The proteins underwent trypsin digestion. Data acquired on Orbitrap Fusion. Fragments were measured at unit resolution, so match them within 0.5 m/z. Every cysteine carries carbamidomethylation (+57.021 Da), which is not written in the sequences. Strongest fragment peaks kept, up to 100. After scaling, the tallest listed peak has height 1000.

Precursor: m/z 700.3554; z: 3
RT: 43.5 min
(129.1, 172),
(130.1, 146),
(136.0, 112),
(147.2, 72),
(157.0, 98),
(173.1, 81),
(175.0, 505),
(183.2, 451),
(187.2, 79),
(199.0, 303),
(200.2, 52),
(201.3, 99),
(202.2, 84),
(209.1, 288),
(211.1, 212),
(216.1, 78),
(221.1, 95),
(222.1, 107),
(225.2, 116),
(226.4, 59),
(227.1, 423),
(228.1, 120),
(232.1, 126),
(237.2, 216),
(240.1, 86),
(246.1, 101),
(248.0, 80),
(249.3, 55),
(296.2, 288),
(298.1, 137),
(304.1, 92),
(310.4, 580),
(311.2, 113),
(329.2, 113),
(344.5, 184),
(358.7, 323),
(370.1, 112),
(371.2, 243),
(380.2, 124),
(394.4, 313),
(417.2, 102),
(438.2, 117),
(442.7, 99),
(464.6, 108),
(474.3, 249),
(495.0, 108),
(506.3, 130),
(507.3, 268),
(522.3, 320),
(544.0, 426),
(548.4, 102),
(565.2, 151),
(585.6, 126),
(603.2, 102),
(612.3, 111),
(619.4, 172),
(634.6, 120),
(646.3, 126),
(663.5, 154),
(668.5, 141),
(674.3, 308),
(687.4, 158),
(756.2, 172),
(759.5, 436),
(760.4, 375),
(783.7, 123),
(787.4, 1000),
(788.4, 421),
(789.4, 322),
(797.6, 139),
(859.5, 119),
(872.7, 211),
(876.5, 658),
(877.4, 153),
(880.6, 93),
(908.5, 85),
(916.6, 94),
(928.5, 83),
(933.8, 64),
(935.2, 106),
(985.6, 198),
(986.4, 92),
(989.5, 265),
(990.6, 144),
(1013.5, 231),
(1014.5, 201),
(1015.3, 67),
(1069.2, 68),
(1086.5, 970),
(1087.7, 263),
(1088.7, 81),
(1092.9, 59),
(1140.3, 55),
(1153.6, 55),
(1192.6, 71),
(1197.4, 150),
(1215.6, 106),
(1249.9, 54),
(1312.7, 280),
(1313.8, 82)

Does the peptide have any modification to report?
No modification to report.

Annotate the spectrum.
175.0 [y1+], 304.1 [y2+], 474.3 [y4+], 603.2 [y5+], 674.3 [y6+], 876.5 [y8+], 989.5 [y9+], 1086.5 [y10+], 544.0 [y10++], 1215.6 [y11+], 1312.7 [y12+], 522.3 [b4+], 619.4 [b5+], 310.4 [b5++], 358.7 [b6++], 787.4 [b7+], 394.4 [b7++], 1013.5 [b9+], 507.3 [b9++], 859.5 [y8-NH3+], 759.5 [a7+], 788.4 [b7+ isotope], 877.4 [y8+ isotope], 990.6 [y9+ isotope], 1087.7 [y10+ isotope], 1313.8 [y12+ isotope]

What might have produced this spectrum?
HRDLPPAPEPLSDAEVAER, 0.99

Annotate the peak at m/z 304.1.
m/z: 304.1 | Ion: y2+ | Description: the last 2 residues (ER), charge 1+

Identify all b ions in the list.
b4, b5, b6, b7 and b9.

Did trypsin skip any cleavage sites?
After R2; 1 in total.

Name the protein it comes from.
ATP/GTP-binding integral membrane protein (MSMEG_2788, A0QW31), residues 217 to 235.